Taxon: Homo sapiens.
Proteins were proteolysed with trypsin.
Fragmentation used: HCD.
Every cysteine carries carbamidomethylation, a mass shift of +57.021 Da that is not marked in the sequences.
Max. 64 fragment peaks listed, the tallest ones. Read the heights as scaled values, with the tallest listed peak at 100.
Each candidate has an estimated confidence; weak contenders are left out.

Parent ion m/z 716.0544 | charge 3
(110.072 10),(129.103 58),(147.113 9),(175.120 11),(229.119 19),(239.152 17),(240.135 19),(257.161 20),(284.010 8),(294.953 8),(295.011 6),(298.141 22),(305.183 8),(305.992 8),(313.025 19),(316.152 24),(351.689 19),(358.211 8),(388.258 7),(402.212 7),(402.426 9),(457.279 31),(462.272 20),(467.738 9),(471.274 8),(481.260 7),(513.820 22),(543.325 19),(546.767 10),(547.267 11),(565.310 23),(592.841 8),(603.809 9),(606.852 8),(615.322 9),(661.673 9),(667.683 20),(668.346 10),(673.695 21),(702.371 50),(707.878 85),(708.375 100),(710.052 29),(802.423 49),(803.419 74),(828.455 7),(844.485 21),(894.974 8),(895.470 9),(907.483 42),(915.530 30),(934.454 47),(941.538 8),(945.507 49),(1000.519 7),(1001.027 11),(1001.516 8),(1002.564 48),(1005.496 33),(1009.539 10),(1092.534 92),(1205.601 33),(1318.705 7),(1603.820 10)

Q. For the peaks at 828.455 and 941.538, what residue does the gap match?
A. The residue mass of leucine or isoleucine (L/I) is 113.084, which matches the gap of 113.083.

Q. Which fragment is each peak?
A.
175.12 y1 +R
565.31 y4 +NYL
702.37 y5 +H
351.69 y5++
803.42 y6 +T
402.21 y6++
934.45 y7 +M
467.74 y7++
1005.50 y8 +A
1092.53 y9 +S
546.77 y9++
1205.60 y10 +I
1318.71 y11 +I
1603.82 y14 +PST
802.42 y14++
894.97 y16++ +GK
945.51 y17++ +T
1009.54 y18++ +Q
257.16 b2 +KQ
358.21 b3 +T
543.33 b5 +GK
828.46 b8 +PST
941.54 b9 +I
471.27 b9++
606.85 b12++ +ISA
1000.52 y18-H2O++
1001.03 y18-NH3++
239.15 b2-H2O
240.14 b2-NH3
462.27 b9-H2O++
710.05 p-H2O+++
110.07 Imm-H
547.27 y9++ M+1
895.47 y16++ M+1

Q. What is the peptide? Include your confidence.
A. KQTGKPSTIISAMTHNYLR
Probability: 99%
Other contenders: -

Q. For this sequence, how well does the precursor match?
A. Against the calculated m/z of 716.0528, the error is +2.3 ppm.

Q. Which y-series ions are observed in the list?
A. y1, y4, y5, y6, y7, y8, y9, y10, y11, y14, y16, y17 and y18.

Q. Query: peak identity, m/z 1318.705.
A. The ion observed at m/z 1318.705 is y11. It represents the last 11 residues (IISAMTHNYLR), charge 1+.